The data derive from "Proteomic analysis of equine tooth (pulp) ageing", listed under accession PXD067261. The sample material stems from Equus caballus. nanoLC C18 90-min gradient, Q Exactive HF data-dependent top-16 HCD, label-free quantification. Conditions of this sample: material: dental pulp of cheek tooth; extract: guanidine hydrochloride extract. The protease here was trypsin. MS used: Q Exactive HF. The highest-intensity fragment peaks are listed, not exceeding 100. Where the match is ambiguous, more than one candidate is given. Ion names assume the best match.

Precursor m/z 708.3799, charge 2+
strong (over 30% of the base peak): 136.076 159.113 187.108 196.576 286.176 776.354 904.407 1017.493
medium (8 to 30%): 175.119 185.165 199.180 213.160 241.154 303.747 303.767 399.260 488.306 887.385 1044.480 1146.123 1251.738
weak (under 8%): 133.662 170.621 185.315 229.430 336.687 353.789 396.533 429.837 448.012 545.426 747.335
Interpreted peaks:
175.119: y1+ +R
776.354: y7+
904.407: y8+ +Q
1017.493: y9+ +L
187.108: b2+ +SV
286.176: b3+ +V
399.260: b4+ +L
887.385: y8-NH3+
159.113: a2+
185.165: VL-CO internal
213.160: VL internal
Peptide: SVVLLQGGEETQR
Posterior probability: 0.99
PTMs: none
Elemental formula: C59H102N18O22
Calculated mass: 1414.7416 Da
Mass error: +2.6 ppm
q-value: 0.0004
Residues whose order the peaks leave open: S1-V2, G7-Q12